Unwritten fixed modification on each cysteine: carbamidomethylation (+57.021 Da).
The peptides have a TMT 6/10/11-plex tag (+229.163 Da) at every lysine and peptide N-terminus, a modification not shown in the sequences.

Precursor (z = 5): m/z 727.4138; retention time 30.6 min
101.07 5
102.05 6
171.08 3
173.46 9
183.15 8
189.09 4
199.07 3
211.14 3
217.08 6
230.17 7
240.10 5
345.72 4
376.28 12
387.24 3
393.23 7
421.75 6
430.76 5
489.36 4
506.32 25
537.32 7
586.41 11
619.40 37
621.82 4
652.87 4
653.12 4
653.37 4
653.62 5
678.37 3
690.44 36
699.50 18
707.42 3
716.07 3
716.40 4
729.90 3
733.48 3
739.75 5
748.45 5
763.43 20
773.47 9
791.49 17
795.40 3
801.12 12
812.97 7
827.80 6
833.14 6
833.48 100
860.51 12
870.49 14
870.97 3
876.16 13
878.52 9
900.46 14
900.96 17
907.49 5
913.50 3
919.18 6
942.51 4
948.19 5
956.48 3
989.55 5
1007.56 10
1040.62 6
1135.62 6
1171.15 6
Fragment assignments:
376.28: y1 +K
489.36: y2 +I
586.41: y3 +P
699.50: y4 +L
1040.62: y7 +PED
748.45: y10²⁺ +WLR
812.97: y11²⁺ +E
870.49: y12²⁺ +D
678.37: y14³⁺ +HR
716.07: y15³⁺ +L
739.75: y16³⁺ +A
763.43: y17³⁺ +A
801.12: y18³⁺ +I
833.48: y19³⁺ +P
876.16: y20³⁺ +Q
919.18: y21³⁺ +E
948.19: y22³⁺ +S
393.23: b1 +Y
506.32: b2 +L
619.40: b3 +I
690.44: b4 +A
791.49: b5 +T
878.52: b6 +S
1007.56: b7 +E
1135.62: b8 +Q
773.47: b5-H2O
860.51: b6-H2O
989.55: b7-H2O
171.08: int. TS-H2O
183.15: int. PI-CO
189.09: int. TS
199.07: int. SE-H2O
211.14: int. PI
217.08: int. SE
101.07: immonium Q
102.05: immonium E
230.17: whole tag
716.40: y15³⁺ iso1
Peptide call: YLIATSEQPIAALHRDEWLRPEDLPIK (firm, 99%)
Mods: only the fixed ones | Formula: C161[13C]8H268N40[15N]2O46 | Intensity explained: 77% | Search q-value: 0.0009 | Protein: Serine--tRNA ligase, cytoplasmic (SARS1, P49591) | Residues: 267-293

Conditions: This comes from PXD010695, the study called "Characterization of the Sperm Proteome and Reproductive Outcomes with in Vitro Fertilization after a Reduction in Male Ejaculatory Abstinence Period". Biological source: Homo sapiens. Conditions of this sample: material: sperm from semen; clinical group: normal. Proteins were digested with trypsin. Which instrument and fragmentation? Orbitrap Fusion and HCD.